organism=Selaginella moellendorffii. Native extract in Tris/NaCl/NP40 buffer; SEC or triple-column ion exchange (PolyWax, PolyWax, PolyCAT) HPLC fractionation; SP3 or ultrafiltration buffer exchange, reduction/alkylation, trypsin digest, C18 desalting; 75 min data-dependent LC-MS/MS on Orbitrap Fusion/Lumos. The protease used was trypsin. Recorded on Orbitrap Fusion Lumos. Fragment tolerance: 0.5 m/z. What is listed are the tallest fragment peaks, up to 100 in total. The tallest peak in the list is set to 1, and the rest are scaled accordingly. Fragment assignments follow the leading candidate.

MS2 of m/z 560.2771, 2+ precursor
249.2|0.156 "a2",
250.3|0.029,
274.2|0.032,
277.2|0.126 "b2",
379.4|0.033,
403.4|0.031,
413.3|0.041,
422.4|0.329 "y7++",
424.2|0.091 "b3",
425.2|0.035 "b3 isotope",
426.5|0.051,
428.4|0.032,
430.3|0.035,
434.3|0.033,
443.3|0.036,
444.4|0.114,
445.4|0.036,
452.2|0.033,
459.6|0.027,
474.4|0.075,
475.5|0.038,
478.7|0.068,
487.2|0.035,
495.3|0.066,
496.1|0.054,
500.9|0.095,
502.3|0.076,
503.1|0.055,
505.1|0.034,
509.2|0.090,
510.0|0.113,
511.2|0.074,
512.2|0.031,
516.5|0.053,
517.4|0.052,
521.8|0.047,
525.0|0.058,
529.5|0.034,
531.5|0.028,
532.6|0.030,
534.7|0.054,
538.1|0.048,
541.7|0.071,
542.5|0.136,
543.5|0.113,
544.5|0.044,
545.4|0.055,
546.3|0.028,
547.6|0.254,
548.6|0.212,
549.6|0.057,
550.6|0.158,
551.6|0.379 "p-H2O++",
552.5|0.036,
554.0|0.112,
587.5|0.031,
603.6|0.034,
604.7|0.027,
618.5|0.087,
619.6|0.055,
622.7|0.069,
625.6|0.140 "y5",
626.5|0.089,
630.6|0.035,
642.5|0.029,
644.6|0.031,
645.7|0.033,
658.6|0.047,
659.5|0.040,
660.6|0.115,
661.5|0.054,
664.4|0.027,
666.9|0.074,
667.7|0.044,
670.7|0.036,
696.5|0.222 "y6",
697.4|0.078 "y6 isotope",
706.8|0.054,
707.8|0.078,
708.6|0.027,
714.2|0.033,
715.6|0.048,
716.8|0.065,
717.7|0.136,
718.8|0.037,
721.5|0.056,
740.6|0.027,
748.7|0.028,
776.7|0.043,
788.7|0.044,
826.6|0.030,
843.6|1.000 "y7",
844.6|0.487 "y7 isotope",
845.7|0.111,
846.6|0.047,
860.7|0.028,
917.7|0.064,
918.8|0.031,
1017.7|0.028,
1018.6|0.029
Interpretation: YLFANYNSK
Assignment confidence: 95%
PTMs: none; Molecular formula: C53H74N12O15; Calculated monoisotopic mass: 1118.5397 Da; Precursor mass error: -0.0 ppm; Explained intensity: 37%; Backbone bonds with an ion: 3 of 8; Observed mass: 1118.540 Da; Residues the ladder does not order: Y1-L2, N5-K9